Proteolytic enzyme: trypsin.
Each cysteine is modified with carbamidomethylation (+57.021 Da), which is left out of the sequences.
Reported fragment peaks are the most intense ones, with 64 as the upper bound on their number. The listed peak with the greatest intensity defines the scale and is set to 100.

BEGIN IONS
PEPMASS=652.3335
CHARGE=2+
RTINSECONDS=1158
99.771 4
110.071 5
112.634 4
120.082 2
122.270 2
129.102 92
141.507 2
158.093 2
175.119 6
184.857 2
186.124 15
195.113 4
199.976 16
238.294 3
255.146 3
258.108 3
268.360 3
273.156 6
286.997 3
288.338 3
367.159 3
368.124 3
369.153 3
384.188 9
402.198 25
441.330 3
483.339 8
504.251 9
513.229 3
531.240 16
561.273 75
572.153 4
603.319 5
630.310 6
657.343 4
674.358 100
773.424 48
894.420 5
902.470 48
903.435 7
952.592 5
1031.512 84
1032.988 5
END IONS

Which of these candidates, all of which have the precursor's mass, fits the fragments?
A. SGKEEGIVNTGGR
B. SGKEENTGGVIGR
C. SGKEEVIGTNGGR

C.

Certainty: confident
Peak identities: 158.093 = y1-NH3 | 175.119 = y1 | 186.124 = int(GK) | 255.146 = b3-H2O | 273.156 = b3 | 384.188 = b4-H2O | 402.198 = b4 | 504.251 = y5 | 513.229 = b5-H2O | 531.240 = b5 | 561.273 = y6 | 630.310 = b6 | 674.358 = y7 | 773.424 = y8 | 902.470 = y9 | 1031.512 = y10